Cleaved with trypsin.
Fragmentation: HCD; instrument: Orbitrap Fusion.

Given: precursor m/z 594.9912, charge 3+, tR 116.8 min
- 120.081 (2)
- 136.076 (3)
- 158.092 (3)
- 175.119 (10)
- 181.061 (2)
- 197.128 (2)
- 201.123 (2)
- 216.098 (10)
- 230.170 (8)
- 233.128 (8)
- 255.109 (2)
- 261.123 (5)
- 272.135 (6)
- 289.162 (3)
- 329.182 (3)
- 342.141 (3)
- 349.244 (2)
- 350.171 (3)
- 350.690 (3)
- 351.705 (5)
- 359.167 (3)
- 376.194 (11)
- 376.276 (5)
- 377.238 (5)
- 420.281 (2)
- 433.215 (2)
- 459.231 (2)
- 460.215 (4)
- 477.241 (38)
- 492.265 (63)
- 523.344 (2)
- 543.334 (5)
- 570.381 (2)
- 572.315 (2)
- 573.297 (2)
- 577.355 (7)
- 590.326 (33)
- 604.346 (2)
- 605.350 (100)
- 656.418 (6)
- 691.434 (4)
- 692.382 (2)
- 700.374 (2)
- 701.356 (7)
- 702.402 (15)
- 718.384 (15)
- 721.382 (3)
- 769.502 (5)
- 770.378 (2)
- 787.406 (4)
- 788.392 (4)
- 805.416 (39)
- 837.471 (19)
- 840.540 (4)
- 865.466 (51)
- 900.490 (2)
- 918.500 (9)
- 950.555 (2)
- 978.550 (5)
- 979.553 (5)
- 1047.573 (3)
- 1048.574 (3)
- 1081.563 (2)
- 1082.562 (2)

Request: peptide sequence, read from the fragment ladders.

The precursor appears at m/z 594.9912 with charge 3+; its neutral mass is 1781.952 Da.

y series, read from the C-terminus, beginning at water plus a proton (19.018):
y1 175.119: +156.101 = R
y2 289.162: +114.043 = N
y3 376.194: +87.032 = S
y4 477.241: +101.047 = T
y5 590.326: +113.085 = L/I
y6 718.384: +128.058 = Q
y7 805.416: +87.032 = S
y8 918.500: +113.084 = L/I
y9 1081.563: +163.063 = Y
Whole peptide (MH+) minus the last y ion: 701.40 = an unread stretch

In the b series, reading runs from the N-terminus and begins at a proton (1.007):
b1 377.238: +376.231 = F with the terminal +229.16
b2 492.265: +115.027 = D
b3 605.350: +113.085 = L/I
b4 702.402: +97.052 = P
b5 865.466: +163.064 = Y
b6 978.550: +113.084 = L/I

The matching sequence is (tmt)-FDLPYLSQLTSNR, which has a calculated mass of 1781.951 Da. Note that the steps do not separate L from I.

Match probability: 0.99
Interpreted peaks: F immonium = 120.08, Y immonium = 136.08, y1-NH3 = 158.09, y1 = 175.12, internal-LS = 201.12, internal-SQ = 216.10, intact tag = 230.17, internal-PY-CO = 233.13, internal-PY = 261.12, y2-NH3 = 272.14, y2 = 289.16, internal-LSQ = 329.18, a1 = 349.24, y6-H2O(2+) = 350.69, y3-NH3 = 359.17, y3 = 376.19, b1 = 377.24, y4-H2O = 459.23, y4-NH3 = 460.22, y4 = 477.24, b2 = 492.27, y5-H2O = 572.32, y5-NH3 = 573.30, a3 = 577.36, y5 = 590.33, b3 = 605.35, y6-H2O = 700.37, y6-NH3 = 701.36, b4 = 702.40, y6 = 718.38, y7-H2O = 787.41, y7-NH3 = 788.39, y7 = 805.42, a5 = 837.47, b5 = 865.47, y8-H2O = 900.49, y8 = 918.50, a6 = 950.56, b6 = 978.55, b6+i = 979.55, b7-H2O = 1047.57, y9 = 1081.56, y9+i = 1082.56